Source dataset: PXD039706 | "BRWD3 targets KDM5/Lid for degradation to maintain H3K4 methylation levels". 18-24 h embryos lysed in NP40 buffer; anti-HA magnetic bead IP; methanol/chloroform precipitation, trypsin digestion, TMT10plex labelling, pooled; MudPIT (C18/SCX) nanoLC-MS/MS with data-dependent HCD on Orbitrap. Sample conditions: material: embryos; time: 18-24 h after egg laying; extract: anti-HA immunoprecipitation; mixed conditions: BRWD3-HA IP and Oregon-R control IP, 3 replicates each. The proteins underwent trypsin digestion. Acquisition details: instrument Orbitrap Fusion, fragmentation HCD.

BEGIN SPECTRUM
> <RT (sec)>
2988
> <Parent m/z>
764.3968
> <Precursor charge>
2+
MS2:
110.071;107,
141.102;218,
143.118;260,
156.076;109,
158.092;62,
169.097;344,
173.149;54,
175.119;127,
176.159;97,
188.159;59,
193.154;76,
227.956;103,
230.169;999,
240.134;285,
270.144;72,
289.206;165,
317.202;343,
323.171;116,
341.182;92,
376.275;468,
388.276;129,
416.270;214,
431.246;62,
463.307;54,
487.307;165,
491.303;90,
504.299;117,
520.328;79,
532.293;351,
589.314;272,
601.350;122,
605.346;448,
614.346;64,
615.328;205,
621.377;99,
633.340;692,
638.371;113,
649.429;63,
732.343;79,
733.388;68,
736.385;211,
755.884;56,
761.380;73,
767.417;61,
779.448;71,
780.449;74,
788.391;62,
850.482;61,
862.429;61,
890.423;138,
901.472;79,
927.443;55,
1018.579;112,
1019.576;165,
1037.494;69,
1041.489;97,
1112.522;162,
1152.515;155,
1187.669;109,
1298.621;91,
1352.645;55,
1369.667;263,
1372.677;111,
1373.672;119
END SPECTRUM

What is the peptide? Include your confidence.
(tmt)-SVANC(cam)EFDK(tmt)
Match probability: 0.99

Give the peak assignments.
y1 (376.275), y2 (491.303), y3 (638.371), y4 (767.417), y5 (927.443), y6 (1041.489), y7 (1112.522), b1 (317.202), b2 (416.270), b3 (487.307), b4 (601.350), b5 (761.380), b6 (890.423), b7 (1037.494), b8 (1152.515), a1 (289.206), a2 (388.276), a5 (733.388), a6 (862.429), precursor-NH3++ (755.884), whole tag (230.169)

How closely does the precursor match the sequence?
The deviation from the calculated m/z of 764.3975 is -0.9 ppm.